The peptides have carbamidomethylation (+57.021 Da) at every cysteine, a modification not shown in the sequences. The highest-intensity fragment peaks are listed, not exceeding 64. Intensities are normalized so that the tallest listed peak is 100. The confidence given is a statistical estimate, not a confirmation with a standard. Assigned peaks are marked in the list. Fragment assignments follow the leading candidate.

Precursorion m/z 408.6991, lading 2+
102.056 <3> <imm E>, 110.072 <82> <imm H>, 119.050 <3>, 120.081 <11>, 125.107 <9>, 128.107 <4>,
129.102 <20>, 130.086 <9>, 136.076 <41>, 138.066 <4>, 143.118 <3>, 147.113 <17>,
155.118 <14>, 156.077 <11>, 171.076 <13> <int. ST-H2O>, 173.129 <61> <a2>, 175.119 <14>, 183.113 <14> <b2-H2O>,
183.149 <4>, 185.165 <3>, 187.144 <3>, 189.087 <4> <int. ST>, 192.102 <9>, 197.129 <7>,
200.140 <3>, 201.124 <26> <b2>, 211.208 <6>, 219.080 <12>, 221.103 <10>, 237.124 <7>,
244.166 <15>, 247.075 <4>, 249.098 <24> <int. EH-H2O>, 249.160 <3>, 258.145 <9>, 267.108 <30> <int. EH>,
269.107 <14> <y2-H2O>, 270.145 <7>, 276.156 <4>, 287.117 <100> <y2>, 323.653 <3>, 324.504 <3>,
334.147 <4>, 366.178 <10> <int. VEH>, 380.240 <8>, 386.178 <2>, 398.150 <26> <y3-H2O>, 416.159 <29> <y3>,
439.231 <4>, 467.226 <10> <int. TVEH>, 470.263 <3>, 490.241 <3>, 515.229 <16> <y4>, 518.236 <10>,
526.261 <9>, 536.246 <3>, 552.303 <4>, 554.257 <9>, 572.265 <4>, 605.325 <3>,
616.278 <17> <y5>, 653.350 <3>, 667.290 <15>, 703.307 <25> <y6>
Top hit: LSTVEHM
Probability: 99%
Other contenders: nothing close
Modifications: none
Theoretical neutral mass: 815.3847 Da
Bond coverage: 5 of 6
Cleavage: one end was not made by the enzyme
Order taken from the database: H6-M7

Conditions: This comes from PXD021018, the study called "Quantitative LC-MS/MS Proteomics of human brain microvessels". The biological material was derived from Homo sapiens. The sample: material: brain microvessels; extract: tryptic peptides (FASP). Proteins were cut into peptides with trypsin. Fragmentation by HCD; spectra measured on Q Exactive HF.